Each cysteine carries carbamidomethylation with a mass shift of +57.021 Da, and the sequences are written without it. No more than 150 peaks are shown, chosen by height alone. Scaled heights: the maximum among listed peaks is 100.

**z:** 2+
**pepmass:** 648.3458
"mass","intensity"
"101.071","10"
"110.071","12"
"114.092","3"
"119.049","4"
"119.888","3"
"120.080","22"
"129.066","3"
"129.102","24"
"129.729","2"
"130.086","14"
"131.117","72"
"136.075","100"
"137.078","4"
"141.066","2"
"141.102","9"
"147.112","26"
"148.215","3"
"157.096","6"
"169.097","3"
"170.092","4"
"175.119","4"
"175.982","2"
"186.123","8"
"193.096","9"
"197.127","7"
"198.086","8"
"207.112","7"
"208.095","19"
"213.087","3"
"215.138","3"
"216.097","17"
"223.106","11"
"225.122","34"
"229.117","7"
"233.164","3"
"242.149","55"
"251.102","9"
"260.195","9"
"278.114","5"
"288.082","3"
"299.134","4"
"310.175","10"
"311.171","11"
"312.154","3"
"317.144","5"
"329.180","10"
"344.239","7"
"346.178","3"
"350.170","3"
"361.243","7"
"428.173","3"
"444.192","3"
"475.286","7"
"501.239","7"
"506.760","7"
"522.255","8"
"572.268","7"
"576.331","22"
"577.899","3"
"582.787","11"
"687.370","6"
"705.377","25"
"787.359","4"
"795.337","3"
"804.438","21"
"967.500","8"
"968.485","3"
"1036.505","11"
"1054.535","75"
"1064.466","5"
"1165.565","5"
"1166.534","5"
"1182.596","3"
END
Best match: ITNYVETNTLK
Conf.: 99%
PTMs: none
Elemental formula: C57H94N14O20
Bonds covered: 10 of 10
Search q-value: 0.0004
Source protein: Translation initiation factor eIF2B subunit epsilon (DASC09_042940, A0AAV5QQE3)
Measured neutral mass: 1294.677 Da
Fragment ions: 129.102 = y1-H2O | 130.086 = y1-NH3 | 136.075 = imm(Y) | 137.078 = imm(Y) M+1 | 147.112 = y1 | 197.127 = b2-H2O | 215.138 = b2 | 260.195 = y2 | 299.134 = internal-TNT-H2O | 311.171 = b3-H2O | 312.154 = b3-NH3 | 317.144 = internal-TNT | 329.180 = b3 | 361.243 = y3 | 475.286 = y4 | 576.331 = y5 | 687.370 = y6-H2O | 705.377 = y6 | 804.438 = y7 | 967.500 = y8 | 1165.565 = y10-NH3 | 1182.596 = y10

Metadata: Organism(s): Saccharomycopsis capsularis. Cells from sporulation plates (YM agar, 25°C, 24 days) lysed and digested with LysC/trypsin using the Preomics iST kit, with or without iST column fractionation; C18 nanoLC (60 or 180 min) on Q Exactive, data-dependent top-12 HCD. Experimental condition: strain: CBS5638; material: cells; treatment: sporulation; time: 24 days; medium: YM agar. Digestion enzyme: trypsin. The instrument used was Q Exactive. Where isotope peaks gave a fragment's charge, it was converted to its singly charged m/z.